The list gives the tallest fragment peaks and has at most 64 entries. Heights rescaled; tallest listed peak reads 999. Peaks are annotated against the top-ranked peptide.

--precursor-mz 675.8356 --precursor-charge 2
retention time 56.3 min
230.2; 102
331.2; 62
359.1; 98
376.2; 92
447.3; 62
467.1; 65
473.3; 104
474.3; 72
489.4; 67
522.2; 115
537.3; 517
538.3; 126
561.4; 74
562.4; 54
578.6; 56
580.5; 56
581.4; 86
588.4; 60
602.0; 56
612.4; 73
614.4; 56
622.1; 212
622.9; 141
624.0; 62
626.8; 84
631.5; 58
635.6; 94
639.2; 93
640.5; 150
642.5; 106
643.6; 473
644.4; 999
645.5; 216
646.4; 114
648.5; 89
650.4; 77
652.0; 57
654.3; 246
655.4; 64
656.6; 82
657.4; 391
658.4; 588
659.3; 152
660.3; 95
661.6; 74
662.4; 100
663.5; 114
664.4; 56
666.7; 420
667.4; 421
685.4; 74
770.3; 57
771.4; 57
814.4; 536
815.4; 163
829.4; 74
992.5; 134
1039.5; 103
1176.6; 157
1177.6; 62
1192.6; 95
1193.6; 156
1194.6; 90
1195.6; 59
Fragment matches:
331.2,a1
359.1,b1
522.2,b2
537.3,y4
538.3,y4 13C
657.4,a3
666.7,parent-H2O²⁺
685.4,b3
814.4,b4
815.4,b4 13C
829.4,y6
992.5,y7
1039.5,b6
1176.6,b7
1177.6,b7 13C
What it could be:
  (+229.16)-EYYEPQHR (prob. 0.95)
Formula: C58[13C]4H88N15[15N]O18; Calculated monoisotopic mass: 1349.6567 Da; Mass error: -0.0 ppm; Share of listed intensity explained: 31%; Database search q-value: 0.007; Protein match: Tumor necrosis factor receptor superfamily member 3 (LTBR, P36941); Position in protein: 49-56; Protein's organism: Homo sapiens; Neutral mass: 1349.657 Da; Residues the ladder does not order: P5-Q6

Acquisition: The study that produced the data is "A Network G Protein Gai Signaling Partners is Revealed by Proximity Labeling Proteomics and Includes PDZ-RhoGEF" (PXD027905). The sample was sourced from Homo sapiens. The peptides result from digestion with trypsin. Mass spectrometer Orbitrap Fusion, fragmentation CID. Expect fragment mass errors of up to 0.5 m/z.